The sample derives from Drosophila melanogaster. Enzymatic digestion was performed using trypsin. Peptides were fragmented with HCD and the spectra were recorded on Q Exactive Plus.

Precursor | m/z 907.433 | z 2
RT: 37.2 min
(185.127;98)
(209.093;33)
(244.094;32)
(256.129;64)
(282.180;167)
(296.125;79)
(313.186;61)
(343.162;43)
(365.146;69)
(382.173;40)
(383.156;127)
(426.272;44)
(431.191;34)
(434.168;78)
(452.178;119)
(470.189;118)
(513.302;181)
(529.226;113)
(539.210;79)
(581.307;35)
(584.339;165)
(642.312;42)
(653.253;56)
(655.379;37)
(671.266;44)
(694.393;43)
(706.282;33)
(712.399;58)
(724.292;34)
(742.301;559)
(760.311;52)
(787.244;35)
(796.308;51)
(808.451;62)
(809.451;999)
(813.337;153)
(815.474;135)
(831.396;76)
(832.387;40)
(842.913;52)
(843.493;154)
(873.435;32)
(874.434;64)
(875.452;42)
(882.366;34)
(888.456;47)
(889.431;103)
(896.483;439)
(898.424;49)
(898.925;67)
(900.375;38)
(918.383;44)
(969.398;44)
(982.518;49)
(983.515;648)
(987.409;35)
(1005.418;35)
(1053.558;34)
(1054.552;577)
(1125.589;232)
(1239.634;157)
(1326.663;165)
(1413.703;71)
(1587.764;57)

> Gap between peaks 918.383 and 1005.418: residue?
Difference 87.035, in line with serine (S) (residue mass 87.032).

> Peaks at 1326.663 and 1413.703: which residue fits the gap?
Gap of 87.040 observed, consistent with residue mass 87.032 for serine (S).

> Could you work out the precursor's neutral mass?
Evaluating 2 × (m/z − 1.00728) gives 1812.851 Da.

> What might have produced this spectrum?
  EPSSSSNAASSPGAASLQR[+10.0083], firm

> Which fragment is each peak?
185.127: y1, 313.186: y2, 426.272: y3, 513.302: y4, 584.339: y5, 655.379: y6, 712.399: y7, 809.451: y8, 896.483: y9, 983.515: y10, 1054.552: y11, 1125.589: y12, 1239.634: y13, 1326.663: y14, 1413.703: y15, 1587.764: y17, 842.913: y18²⁺, 760.311: b8, 918.383: b10, 1005.418: b11, 694.393: y7-H2O, 209.093: b2-H2O, 296.125: b3-H2O, 383.156: b4-H2O, 470.189: b5-H2O, 671.266: b7-H2O, 742.301: b8-H2O, 813.337: b9-H2O, 900.375: b10-H2O, 987.409: b11-H2O, 898.424: parent-H2O²⁺, 898.925: parent-NH3²⁺, 343.162: internal-ASSP

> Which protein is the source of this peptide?
Autophagy-related 16, isoform F (Atg16, B7Z0R7), residues 229 to 247 (other genes whose proteins hold it: 2).